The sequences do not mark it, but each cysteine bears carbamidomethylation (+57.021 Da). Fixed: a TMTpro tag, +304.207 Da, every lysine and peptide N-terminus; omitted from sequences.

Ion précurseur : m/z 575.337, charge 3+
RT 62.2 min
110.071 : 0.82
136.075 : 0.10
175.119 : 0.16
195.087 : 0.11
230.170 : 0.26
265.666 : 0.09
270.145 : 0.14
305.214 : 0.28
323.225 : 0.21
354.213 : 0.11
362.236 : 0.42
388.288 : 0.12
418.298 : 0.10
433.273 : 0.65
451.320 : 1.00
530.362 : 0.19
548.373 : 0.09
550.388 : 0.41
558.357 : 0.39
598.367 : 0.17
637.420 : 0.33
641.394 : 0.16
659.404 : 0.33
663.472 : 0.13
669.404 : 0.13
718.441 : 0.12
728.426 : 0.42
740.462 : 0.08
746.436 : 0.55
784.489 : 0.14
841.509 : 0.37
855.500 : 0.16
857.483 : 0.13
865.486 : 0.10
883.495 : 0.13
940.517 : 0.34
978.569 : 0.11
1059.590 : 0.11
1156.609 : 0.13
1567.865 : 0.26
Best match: GPVTSHGFSVK
Certainty: near certain
Mods: only the fixed ones
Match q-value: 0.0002
Species: Mus musculus
Neutral mass: 1722.989 Da
Peak annotations:
110.071	Imm-H
195.087	int(HG)
305.214	cleaved tag
362.236	b1+
451.320	y1+
530.362	a3+
550.388	y2+
558.357	b3+
637.420	y3+
641.394	b4-H2O+
659.404	b4+
718.441	a5+
728.426	b5-H2O+
746.436	b5+
784.489	y4+
841.509	y5+
855.500	a6+
865.486	b6-H2O+
883.495	b6+
940.517	b7+
978.569	y6+
1156.609	b9-H2O+

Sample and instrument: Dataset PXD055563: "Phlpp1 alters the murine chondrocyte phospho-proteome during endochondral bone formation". The sample material stems from Mus musculus. Sample conditions: material: chondrocytes; extract: total protein (unenriched); fraction: 01. The digestion used trypsin. Spectrometer: Orbitrap Fusion Lumos.